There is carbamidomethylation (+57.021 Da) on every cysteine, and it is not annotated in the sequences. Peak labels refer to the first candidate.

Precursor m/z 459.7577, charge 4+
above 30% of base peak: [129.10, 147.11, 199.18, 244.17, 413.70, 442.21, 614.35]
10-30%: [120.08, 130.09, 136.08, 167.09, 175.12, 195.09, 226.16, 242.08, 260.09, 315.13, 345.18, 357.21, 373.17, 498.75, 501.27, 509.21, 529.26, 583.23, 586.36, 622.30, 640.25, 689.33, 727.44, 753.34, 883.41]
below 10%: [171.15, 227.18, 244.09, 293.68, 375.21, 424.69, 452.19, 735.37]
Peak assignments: 129.10 (y1-H2O+); 130.09 (y1-NH3+); 147.11 (y1+); 167.09 (GH-CO internal); 195.09 (GH internal); 199.18 (LI-CO internal); 226.16 (y2-H2O+); 227.18 (LI internal); 242.08 (DSG-H2O internal); 244.09 (NE internal); 244.17 (y2+); 260.09 (DSG internal); 315.13 (NEA internal); 357.21 (b3+); 373.17 (DSGL internal); 375.21 (y3+); 413.70 (y7++); 442.21 (y8++); 452.19 (HNEA internal); 498.75 (y9++); 501.27 (b5+); 614.35 (b6+); 689.33 (y6+); 727.44 (b7+); 883.41 (y8+)
Sequence: LKDSGLIILGHNEAMPK, probability 0.99
Molecular formula: C81H138N22O24S; Calculated mass: 1834.9975 Da; Explained intensity: 76%; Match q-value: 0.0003; Protein: Chemotaxis protein CheW (cheW-1, F7IUZ1); Location: 410-426; Protein's organism: Treponema denticola

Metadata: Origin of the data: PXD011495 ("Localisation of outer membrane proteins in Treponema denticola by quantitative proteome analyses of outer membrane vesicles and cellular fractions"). Sample source (organism): Treponema denticola ATCC 35405. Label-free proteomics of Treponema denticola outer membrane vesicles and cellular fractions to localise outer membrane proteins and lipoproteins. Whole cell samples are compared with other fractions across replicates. The sample: strain: ATCC 35405. The digesting enzyme was trypsin. Fragment spectra were generated by HCD and measured on Q Exactive.